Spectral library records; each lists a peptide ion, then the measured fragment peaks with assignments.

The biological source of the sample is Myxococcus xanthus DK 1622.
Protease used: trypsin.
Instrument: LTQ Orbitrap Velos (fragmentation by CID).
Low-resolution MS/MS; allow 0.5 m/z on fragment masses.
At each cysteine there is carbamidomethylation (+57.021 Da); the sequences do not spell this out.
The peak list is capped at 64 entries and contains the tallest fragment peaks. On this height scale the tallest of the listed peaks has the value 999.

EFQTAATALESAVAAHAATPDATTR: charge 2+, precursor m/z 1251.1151
(448.29 244) y4+
(449.27 96) y4+ 13C
(470.27 154)
(660.32 692) y6+
(661.30 191) y6+ 13C
(761.53 324) y7+
(762.46 97) y7+ 13C
(784.44 223)
(802.55 130) b8-H2O+
(814.53 110) y8-H2O+
(832.55 409) y8+
(833.45 164) y8+ 13C
(903.60 926) y9+
(904.65 200) y9+ 13C
(915.52 133) b9-H2O+
(916.49 100)
(934.58 97)
(962.97 113) y20++
(1040.53 938) y10+
(1041.51 315) y10+ 13C
(1044.48 195) b10-H2O+
(1111.50 680) y11+
(1112.65 256) y11+ 13C
(1113.65 90)
(1182.58 999) y12+
(1183.70 528) y12+ 13C
(1184.72 140)
(1215.87 243)
(1232.74 127)
(1233.80 537)
(1234.66 225)
(1281.69 320) y13+
(1282.71 180) y13+ 13C
(1302.69 110) b13-NH3+
(1352.94 245) y14+
(1353.87 108) y14+ 13C
(1372.67 124) b14-H2O+
(1439.77 462) y15+
(1440.90 266) y15+ 13C
(1441.91 169)
(1568.86 315) y16+
(1569.76 312) y16+ 13C
(1598.75 240) b16+
(1599.95 132)
(1669.85 246) b17+
(1670.82 296) b17+ 13C
(1672.02 140)
(1681.80 265) y17+
(1682.98 219) y17+ 13C
(1684.01 156)
(1741.03 149) b18+
(1741.95 221)
(1752.96 173) y18+
(1754.02 143) y18+ 13C
(1823.95 269) b19-H2O+
(1825.07 251) b19-H2O+ 13C
(1842.13 257) b19+
(1842.90 217)
(1854.11 165) y19+
(1855.06 128) y19+ 13C
(1856.04 100)
(1925.07 172) y20+
(1925.94 154) y20+ 13C
(1927.04 95)
Probability correct: 0.99

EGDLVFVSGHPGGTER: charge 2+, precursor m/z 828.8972
(369.17 64)
(388.25 207) y3-NH3+
(389.29 85)
(400.23 241)
(401.41 68)
(423.36 62)
(454.30 57)
(468.23 83)
(496.28 150) b5-H2O+
(510.30 68)
(514.38 76) b5+
(519.32 64) y5+
(536.42 60)
(540.24 57)
(567.40 297)
(572.33 120) y11++
(585.36 104)
(598.34 63)
(616.35 999) y6+
(617.26 231) y6+ 13C
(622.23 80)
(643.42 105) b6-H2O+
(661.38 122) b6+
(665.49 87)
(678.71 199) y13++
(683.20 70)
(689.55 149)
(714.38 440)
(715.28 69)
(735.91 64) y14++
(742.52 85) b7-H2O+
(743.45 71)
(753.42 166) y7+
(760.42 95) b7+
(764.44 67) y15++
(784.40 85)
(792.50 66) y8-H2O+
(793.51 103)
(800.58 61)
(801.36 139)
(802.39 91)
(810.42 684) y8+
(811.44 743)
(812.57 154)
(819.85 127) p-H2O++
(820.78 58)
(837.62 65)
(879.58 57) y9-H2O+
(897.46 825) y9+
(898.37 201) y9+ 13C
(965.68 106)
(996.57 393) y10+
(997.51 157) y10+ 13C
(1013.68 96)
(1014.54 69)
(1023.58 121) b10-H2O+
(1041.54 359) b10+
(1042.50 143) b10+ 13C
(1143.65 722) y11+
(1144.65 333) y11+ 13C
(1256.69 182)
(1257.70 81)
(1281.84 65)
(1482.96 69)
Probability correct: 0.99

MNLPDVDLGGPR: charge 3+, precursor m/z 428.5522
(166.21 86)
(173.29 44)
(183.06 43)
(199.16 44)
(201.10 184)
(227.22 45)
(228.14 38)
(243.19 40)
(244.12 36)
(250.13 70)
(255.20 35)
(263.09 142)
(270.10 43)
(271.14 83)
(272.21 120) y2+
(299.14 42)
(312.14 44)
(313.23 91)
(314.22 68)
(315.14 54)
(323.17 43)
(328.89 596) y3+
(330.22 40)
(331.18 43) a3+
(335.83 35)
(341.04 999) b3-H2O+
(357.19 84) y7++
(358.26 46)
(359.03 170) b3+
(371.28 37)
(382.07 69)
(383.15 45)
(384.18 50)
(385.23 74)
(386.21 518) y4+
(393.12 57)
(399.21 35)
(400.20 158)
(401.37 63)
(410.22 278)
(411.25 365)
(412.25 89)
(413.43 37)
(418.73 360)
(419.85 256)
(449.74 119) b8++
(469.28 100) b9-H2O++
(478.54 79)
(499.28 56) y5+
(534.27 43)
(571.33 62) b5+
(585.71 38)
(591.76 35)
(614.49 36)
(628.49 81)
(629.50 47)
(630.61 38)
(645.38 75)
(656.41 371)
(670.43 66) b6+
(689.28 87)
(690.37 110)
(784.53 35)
(785.41 289) b7+
Probability correct: 0.99